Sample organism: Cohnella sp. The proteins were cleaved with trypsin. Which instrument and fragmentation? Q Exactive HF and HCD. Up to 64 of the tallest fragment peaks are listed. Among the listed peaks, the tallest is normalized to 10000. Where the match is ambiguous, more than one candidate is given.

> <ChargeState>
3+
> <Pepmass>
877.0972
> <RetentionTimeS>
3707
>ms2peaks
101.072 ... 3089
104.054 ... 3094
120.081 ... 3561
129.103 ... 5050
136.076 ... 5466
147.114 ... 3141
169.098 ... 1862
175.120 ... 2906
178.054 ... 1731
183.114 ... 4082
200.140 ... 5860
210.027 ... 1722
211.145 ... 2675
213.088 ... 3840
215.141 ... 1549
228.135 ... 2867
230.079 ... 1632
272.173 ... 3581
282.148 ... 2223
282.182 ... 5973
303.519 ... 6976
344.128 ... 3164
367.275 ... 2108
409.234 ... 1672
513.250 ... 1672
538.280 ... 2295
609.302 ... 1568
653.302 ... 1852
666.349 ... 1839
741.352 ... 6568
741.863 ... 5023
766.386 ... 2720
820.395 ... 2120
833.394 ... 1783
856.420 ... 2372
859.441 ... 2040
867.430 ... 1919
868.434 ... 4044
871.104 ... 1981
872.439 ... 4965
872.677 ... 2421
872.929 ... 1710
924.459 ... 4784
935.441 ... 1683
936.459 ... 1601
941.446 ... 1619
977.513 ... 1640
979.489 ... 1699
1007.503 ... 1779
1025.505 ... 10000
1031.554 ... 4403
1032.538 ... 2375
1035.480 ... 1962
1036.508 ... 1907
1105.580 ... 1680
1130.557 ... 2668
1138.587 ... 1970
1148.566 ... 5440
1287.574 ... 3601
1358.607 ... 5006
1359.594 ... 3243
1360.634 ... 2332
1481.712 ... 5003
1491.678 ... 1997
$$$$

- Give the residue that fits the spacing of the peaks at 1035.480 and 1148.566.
  They sit 113.086 apart, and that matches leucine or isoleucine (L/I) (residue mass 113.084).

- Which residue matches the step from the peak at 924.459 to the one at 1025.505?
  The interval measures 101.046 and matches threonine (T), residue mass 101.048.

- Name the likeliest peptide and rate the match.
  EKEEWGYLIPDMITGTLDEHPR, 95%

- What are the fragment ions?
    1025.51 y9
  741.35 y13++
  136.08 Y immonium
  1148.57 b9
  1481.71 y13
  924.46 y8
  272.17 y2
  344.13 int(PDM)
  104.05 M immonium
  175.12 y1
  766.39 y6
  1130.56 b9-H2O
  1360.63 b11
  538.28 y4
  1491.68 b12
  871.10 precursor-H2O+++
  1138.59 y10
  1035.48 b8
  867.43 y7
  653.30 y5
  1007.50 y9-H2O
  872.93 b15-H2O++
  409.23 y3
  513.25 y9++